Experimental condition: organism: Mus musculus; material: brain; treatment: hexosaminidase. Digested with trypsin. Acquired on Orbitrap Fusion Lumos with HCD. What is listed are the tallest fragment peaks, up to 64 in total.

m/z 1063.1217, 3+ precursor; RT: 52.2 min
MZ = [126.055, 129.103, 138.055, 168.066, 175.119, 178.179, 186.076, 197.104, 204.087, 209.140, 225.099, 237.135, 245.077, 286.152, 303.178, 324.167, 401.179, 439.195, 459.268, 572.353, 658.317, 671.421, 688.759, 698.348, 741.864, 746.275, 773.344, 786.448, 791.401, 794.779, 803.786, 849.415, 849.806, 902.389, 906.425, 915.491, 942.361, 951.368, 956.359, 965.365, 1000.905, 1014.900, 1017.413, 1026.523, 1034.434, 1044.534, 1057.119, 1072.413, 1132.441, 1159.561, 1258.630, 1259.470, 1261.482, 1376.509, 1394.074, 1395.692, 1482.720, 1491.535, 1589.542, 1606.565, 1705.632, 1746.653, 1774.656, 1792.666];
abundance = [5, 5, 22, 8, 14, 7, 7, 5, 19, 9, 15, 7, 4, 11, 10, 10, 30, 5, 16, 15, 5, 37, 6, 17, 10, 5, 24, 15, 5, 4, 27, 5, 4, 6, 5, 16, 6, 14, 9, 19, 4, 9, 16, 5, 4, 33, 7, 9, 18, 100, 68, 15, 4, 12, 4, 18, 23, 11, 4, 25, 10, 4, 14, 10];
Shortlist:
- REDKEDEDDEDDDVSHVDEEDVLGVQR (prob. 99%)
PTMs: none; Calculated mass: 3186.3345 Da; Precursor mass error: +2.8 ppm; Matched intensity: 85%; Backbone bonds with an ion: 23 of 26; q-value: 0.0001; Precursor neutral mass: 3186.343 Da
Matched peaks:
ion	m/z
y1	175.119
internal-SH-CO	197.104
internal-HV-CO	209.140
internal-SH	225.099
internal-HV	237.135
internal-ED	245.077
b2	286.152
y2	303.178
internal-VSH	324.167
b3	401.179
internal-DVSH	439.195
y4	459.268
y5	572.353
b5	658.317
y6	671.421
b11++	688.759
y12++	698.348
y13++	741.864
b12++	746.275
b6	773.344
y7	786.448
y14++	791.401
b13-H2O++	794.779
b13++	803.786
b7	902.389
y16++	906.425
y8	915.491
b16-H2O++	956.359
b16++	965.365
b17++	1014.900
b8	1017.413
y9-H2O	1026.523
y9	1044.534
prec-H2O+++	1057.119
b18++	1072.413
b9	1132.441
y10	1159.561
y11	1258.630
b10	1261.482
b11	1376.509
y12	1395.692
y13	1482.720
b12	1491.535
b13-NH3	1589.542
b13	1606.565
b14	1705.632
b15-H2O	1774.656
b15	1792.666